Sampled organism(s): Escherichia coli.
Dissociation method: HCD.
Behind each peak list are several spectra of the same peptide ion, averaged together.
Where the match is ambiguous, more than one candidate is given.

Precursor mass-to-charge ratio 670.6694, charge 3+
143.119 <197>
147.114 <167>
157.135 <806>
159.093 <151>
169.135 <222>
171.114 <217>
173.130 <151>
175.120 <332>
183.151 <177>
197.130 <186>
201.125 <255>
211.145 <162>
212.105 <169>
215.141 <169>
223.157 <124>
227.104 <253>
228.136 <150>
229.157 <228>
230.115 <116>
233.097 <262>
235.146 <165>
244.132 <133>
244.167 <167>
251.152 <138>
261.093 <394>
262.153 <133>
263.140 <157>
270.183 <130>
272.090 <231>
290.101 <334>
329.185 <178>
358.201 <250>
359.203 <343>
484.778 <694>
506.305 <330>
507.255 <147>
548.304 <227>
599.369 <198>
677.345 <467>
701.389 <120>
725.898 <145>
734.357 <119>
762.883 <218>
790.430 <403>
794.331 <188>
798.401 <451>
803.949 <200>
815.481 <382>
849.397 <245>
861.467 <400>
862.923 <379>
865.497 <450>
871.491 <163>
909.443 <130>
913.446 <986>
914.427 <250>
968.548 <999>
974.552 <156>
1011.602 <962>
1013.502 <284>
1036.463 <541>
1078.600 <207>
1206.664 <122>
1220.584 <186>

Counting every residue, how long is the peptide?
Length: 18 residues.

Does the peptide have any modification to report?
The answer is yes: a sodium ion in place of a proton on D8.

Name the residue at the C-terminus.
Lysine, K.

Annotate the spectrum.
147.114 y1
157.135 a2
548.304 y4
677.345 y5
762.883 y13^2
790.430 y6
794.331 b8
798.401 y14^2
861.467 y7
862.923 y15^2
913.446 y16^2
974.552 y8
1036.463 b10
1220.584 b12

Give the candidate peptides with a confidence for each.
ALTEANGDIELAIENMRK, carrying a sodium ion in place of a proton (+21.982 Da) at an undetermined site (99%)

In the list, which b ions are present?
b8, b10 and b12.

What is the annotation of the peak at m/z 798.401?
What appears at m/z 798.401 is y14^2, namely the last 14 residues (ANGDIELAIENMRK), charge 2+.